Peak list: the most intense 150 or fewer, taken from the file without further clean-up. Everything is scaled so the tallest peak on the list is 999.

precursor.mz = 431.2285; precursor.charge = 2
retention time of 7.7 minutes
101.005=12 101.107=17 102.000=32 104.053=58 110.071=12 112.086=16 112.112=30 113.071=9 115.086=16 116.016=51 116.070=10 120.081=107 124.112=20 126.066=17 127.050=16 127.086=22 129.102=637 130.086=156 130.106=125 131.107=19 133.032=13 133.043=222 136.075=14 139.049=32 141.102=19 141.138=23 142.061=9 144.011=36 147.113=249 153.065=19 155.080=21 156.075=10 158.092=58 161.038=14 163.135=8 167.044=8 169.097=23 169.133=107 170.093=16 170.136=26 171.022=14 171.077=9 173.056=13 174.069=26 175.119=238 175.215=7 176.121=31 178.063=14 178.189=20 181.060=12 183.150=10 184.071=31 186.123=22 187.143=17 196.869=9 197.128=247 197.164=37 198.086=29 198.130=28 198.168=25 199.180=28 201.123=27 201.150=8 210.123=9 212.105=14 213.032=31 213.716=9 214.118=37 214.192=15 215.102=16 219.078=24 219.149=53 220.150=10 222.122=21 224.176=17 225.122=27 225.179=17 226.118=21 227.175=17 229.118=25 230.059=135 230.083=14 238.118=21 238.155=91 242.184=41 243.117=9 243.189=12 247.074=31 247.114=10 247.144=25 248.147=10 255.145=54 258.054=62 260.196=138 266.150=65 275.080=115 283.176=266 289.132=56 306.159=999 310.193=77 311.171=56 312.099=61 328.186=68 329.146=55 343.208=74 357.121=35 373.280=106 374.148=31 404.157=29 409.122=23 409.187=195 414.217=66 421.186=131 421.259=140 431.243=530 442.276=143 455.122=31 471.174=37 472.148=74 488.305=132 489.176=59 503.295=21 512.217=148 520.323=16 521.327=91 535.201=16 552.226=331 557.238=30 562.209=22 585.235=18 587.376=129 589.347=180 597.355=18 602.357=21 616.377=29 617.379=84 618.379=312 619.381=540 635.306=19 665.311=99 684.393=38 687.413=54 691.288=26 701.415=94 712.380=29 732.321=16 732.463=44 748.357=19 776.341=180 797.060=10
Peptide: C[Carbamidomethyl]NVDLLK
ID confidence: confident, 99%
Formula: C36H64N10O12S | Monoisotopic mass: 860.4426 Da | Error: -0.2 ppm | Intensity explained: 24% | Backbone bonds with an ion: 6 of 6 | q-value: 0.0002 | Neutral mass: 860.442 Da
Marked peaks:
129.102  y1-H2O
147.113  y1
133.043  a1
130.086  y1-NH3
260.196  y2
488.305  y4
587.376  y5
130.106  y1-H2O isotope
275.080  b2
373.280  y3
701.415  y6
472.148  b4-NH3
258.054  b2-NH3
489.176  b4
242.184  y2-H2O
684.393  y6-NH3
357.121  b3-NH3
374.148  b3
131.107  y1-H2O 2nd isotope
585.235  b5-NH3
101.107  imm(K)
243.189  y2-H2O isotope

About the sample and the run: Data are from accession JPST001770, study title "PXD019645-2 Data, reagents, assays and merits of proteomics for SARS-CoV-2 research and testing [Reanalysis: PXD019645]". Enzyme: trypsin. Acquired on Orbitrap Fusion Lumos.